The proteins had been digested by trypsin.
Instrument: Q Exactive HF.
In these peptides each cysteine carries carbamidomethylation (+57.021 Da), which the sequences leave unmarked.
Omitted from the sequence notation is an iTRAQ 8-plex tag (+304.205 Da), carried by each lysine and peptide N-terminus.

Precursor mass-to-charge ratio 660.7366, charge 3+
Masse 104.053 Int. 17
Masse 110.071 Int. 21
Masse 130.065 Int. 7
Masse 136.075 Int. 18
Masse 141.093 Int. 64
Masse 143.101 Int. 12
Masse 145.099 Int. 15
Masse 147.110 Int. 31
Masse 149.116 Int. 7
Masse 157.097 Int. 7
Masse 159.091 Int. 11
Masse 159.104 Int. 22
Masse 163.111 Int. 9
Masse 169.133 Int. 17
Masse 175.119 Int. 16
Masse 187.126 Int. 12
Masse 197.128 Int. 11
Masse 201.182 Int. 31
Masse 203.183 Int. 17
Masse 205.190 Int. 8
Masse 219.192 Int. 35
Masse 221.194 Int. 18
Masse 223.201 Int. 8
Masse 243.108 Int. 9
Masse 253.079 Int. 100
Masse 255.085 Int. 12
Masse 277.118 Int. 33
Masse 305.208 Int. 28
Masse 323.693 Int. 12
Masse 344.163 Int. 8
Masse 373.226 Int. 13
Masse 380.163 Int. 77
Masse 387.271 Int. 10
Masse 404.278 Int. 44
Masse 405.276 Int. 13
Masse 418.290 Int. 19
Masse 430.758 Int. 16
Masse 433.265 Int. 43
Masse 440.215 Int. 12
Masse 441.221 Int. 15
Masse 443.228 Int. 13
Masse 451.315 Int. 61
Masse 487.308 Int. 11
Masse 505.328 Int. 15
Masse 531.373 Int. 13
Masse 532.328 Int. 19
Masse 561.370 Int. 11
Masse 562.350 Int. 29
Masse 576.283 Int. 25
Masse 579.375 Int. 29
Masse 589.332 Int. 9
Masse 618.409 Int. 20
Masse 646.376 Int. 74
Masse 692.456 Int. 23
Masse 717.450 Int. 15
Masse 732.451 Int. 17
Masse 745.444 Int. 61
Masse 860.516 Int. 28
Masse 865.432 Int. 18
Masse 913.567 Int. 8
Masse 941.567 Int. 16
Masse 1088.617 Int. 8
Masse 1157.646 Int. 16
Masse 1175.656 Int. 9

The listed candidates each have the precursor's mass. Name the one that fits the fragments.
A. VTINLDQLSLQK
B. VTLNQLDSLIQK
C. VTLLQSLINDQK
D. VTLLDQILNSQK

B, that is, VTLNQLDSLIQK. Matched b and y fragment ions: 8 for A, 10 for B, 5 for C and 5 for D.

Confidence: almost certain, 99%
Peak annotations:
* 404.278 = b1
* 451.315 = y1
* 505.328 = b2
* 562.350 = y2-NH3
* 579.375 = y2
* 618.409 = b3
* 692.456 = y3
* 732.451 = b4
* 860.516 = b5
* 1088.617 = b7
* 1157.646 = b8-H2O
* 1175.656 = b8